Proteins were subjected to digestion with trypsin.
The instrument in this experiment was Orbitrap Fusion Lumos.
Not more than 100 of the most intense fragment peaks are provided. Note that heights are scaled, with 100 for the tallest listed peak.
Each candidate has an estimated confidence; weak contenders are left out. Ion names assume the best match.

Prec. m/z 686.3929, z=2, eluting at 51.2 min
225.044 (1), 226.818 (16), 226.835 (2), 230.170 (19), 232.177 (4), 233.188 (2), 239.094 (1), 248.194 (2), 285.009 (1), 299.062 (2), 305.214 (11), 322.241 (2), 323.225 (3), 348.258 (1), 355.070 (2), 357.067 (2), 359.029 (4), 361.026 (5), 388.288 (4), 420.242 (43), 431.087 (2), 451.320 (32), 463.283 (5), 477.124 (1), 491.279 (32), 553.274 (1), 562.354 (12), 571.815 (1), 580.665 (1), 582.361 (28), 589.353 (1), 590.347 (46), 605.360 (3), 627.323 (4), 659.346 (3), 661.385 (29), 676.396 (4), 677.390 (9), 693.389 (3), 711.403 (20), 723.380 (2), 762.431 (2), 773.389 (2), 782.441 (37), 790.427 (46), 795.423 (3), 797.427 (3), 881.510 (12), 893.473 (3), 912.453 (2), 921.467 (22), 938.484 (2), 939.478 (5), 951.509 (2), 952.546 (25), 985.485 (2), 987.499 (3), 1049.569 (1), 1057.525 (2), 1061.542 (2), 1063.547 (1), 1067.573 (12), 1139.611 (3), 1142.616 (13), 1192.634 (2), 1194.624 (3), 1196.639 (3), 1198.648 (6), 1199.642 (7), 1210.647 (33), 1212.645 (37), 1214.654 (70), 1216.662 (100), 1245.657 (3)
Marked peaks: 451.320 = y1, 582.361 = y2, 711.403 = y3, 782.441 = y4, 881.510 = y5, 952.546 = y6, 420.242 = b1, 491.279 = b2, 590.347 = b3, 661.385 = b4, 790.427 = b5, 921.467 = b6, 693.389 = y3-18, 463.283 = a2, 562.354 = a3, 762.431 = a5, 893.473 = a6, 677.390 = parent-18^2, 305.214 = whole tag
First choice: (+304.21)-DAVAEMK(+304.21), 99%
Modifications: a TMTpro tag on the N-terminus and a TMTpro tag on K7 | Monoisotopic mass: 1370.7725 Da | Bonds covered: 6 of 6 | Order not shown by the fragments: none